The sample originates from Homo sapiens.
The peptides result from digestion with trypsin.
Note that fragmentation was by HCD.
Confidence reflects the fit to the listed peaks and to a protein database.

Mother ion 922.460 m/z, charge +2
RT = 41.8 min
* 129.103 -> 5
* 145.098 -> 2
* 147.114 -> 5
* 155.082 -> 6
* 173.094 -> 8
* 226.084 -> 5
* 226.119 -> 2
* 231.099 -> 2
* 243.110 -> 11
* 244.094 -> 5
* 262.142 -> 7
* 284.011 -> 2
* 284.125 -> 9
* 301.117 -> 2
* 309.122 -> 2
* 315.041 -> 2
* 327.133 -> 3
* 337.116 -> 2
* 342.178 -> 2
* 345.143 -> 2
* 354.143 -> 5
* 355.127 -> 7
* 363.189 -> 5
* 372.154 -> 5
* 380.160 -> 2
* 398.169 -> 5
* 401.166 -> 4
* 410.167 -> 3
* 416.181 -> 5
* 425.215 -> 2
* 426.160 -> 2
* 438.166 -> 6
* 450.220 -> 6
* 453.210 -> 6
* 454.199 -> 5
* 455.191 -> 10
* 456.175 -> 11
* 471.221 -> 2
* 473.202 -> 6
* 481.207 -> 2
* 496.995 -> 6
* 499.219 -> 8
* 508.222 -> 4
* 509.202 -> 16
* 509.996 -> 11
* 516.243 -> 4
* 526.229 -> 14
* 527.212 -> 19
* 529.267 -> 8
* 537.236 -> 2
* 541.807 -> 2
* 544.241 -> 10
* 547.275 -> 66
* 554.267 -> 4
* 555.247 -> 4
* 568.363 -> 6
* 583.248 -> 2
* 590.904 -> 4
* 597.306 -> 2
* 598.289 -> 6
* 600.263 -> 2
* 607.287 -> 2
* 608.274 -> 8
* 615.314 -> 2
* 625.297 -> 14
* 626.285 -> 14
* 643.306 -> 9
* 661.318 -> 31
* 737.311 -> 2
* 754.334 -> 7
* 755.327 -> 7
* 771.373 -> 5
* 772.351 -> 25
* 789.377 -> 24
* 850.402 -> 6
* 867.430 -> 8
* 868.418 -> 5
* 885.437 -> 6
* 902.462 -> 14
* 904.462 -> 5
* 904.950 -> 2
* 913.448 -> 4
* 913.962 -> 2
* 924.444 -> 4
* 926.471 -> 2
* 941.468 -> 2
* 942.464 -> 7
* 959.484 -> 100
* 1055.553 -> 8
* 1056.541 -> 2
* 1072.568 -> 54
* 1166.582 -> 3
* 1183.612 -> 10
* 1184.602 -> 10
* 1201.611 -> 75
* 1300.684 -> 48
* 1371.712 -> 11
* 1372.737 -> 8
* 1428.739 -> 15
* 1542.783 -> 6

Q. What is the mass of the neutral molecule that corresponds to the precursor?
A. Result 1842.905 Da; calc: (m/z − 1.00728) × 2.

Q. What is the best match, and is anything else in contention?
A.
1. ATENGAVELGIQNPSTDK - 0.99

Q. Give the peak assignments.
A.
959.484	y9
1201.611	y11
547.275	y5
1072.568	y10
1300.684	y12
661.318	y6
772.351	b8
789.377	y7
527.212	b6-NH3
1428.739	y14
902.462	y8
526.229	b6-H2O
625.297	b7-H2O
626.285	b7-NH3
1371.712	y13
243.110	int(QN)
456.175	b5-NH3
455.191	b5-H2O
544.241	b6
284.125	b3-H2O
643.306	b7
173.094	b2
529.267	y5-H2O
867.430	b9-H2O
755.327	b8-NH3
262.142	y2
754.334	b8-H2O
942.464	b10
885.437	b9
155.082	b2-H2O
473.202	b5
450.220	y4
1542.783	y15
129.103	y1-H2O
147.114	y1
771.373	y7-H2O
372.154	int(ENGA)
244.094	int(EN)
363.189	y3
416.181	b4
226.084	int(EN-H2O)
398.169	b4-H2O
516.243	a6
913.448	parent-H2O++
924.444	b10-H2O
401.166	int(PSTD)
327.133	int(TEN-H2O)
1166.582	b12-NH3
342.178	int(NGAV)
345.143	int(TEN)
231.099	int(TE)
615.314	a7
301.117	int(ENG)
145.098	a2
941.468	y9-H2O